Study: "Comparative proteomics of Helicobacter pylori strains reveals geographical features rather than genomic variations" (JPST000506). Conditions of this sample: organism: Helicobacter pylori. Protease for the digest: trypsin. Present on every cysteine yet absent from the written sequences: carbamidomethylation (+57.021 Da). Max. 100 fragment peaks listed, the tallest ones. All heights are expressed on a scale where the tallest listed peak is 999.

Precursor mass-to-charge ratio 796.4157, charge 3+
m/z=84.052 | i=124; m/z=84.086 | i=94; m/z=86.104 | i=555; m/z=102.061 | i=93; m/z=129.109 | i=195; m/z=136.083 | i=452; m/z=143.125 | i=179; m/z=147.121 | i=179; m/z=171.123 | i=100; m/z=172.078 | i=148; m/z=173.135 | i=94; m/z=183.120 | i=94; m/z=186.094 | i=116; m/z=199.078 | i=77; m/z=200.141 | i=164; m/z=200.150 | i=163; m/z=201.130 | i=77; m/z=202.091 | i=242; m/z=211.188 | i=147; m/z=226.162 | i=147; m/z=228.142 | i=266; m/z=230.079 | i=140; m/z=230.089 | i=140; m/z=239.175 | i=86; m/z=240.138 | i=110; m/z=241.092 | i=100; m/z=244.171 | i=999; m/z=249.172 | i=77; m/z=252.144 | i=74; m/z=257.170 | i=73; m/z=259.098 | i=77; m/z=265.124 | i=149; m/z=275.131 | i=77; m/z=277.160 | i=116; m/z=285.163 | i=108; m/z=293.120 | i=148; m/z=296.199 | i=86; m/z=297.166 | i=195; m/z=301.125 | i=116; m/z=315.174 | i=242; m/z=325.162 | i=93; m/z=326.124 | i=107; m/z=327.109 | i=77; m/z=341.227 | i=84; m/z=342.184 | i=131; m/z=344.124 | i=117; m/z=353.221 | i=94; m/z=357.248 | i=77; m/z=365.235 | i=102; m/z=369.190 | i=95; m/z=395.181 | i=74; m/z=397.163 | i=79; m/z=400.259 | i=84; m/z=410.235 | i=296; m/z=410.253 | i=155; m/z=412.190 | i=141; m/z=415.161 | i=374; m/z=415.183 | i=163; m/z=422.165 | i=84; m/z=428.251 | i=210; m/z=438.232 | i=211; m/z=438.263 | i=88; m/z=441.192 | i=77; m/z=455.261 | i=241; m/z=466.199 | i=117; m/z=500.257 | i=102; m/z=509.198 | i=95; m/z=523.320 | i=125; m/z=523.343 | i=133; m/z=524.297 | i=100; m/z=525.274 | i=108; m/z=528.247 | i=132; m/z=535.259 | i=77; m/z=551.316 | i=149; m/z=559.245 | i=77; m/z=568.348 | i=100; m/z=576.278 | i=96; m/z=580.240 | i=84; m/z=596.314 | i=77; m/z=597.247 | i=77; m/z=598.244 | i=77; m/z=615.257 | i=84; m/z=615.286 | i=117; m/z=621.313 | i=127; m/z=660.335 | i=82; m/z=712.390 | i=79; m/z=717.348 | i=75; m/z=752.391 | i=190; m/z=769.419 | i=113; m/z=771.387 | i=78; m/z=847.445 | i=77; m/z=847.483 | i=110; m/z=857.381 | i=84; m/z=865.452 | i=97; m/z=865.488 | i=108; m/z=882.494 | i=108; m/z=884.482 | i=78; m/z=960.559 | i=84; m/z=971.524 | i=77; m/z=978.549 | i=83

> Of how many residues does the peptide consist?
22 amino acid residues.

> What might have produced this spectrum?
GLGNILSNIIYEESLNDNAIPK
Conf.: 0.99
Other contenders: none

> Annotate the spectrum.
200.141: a3 | 228.142: b3 | 244.171: y2 | 325.162: b4-NH3 | 342.184: b4 | 344.124: int NDN | 357.248: y3 | 415.161: int NDNA | 428.251: int NILS | 438.232: b5-NH3 | 455.261: b5 | 551.316: b6-NH3 | 568.348: b6 | 615.286: y11++ | 752.391: b8-NH3 | 769.419: b8 | 771.387: y7 | 865.488: b9-NH3 | 882.494: b9 | 884.482: y8 | 971.524: y9 | 978.549: b10-NH3

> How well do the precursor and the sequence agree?
By calculation the m/z is 796.4199, which means an error of -5.3 ppm.

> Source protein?
Vacuolating cytotoxin domain-containing protein (HG562_03850, A0AAE7P9E8, Helicobacter pylori), residues 2138 to 2159 (other genes whose proteins hold it: 1).